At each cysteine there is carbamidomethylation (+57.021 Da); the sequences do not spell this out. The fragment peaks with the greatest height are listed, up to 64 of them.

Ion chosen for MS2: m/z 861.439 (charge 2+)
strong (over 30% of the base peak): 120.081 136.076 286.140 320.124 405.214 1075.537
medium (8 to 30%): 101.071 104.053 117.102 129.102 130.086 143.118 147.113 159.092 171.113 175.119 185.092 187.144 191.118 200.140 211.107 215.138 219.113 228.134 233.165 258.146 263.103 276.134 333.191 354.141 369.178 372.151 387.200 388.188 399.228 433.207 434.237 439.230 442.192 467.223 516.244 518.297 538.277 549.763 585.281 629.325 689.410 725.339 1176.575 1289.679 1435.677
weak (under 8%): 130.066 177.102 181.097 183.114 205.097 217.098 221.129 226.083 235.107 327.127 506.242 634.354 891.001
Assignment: FDGLLTPSEQSLTWK (confidence 99%)
Molecular formula: C79H120N18O25 | Cleavages seen: 9 of 14 | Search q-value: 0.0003 | From protein: Apolipoprotein B-100 (apoba, A0A1S3SQ44) | Location: 1929-1943 | Protein's organism: Salmo salar | Precursor neutral mass: 1720.863 Da
Fragment ions: 320.124 is b(3); 120.081 is F immonium; 1075.537 is y(9); 405.214 is a(4); 286.140 is internal DGL; 263.103 is b(2); 1176.575 is y(10); 129.102 is y(1)-H2O; 433.207 is b(4); 159.092 is W immonium; 130.086 is y(1)-NH3; 147.113 is y(1); 101.071 is Q immonium; 434.237 is y(3); 442.192 is internal PSEQ; 333.191 is y(2); 629.325 is b(6)-H2O; 538.277 is y(9)++; 1289.679 is y(11); 235.107 is a(2); 634.354 is y(5)

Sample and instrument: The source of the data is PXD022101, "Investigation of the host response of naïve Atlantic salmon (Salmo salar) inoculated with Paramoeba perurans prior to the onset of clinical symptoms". The sample derives from Salmo salar. Sample conditions: material: blood serum. Proteins were subjected to digestion with trypsin. Measured on Q Exactive (HCD).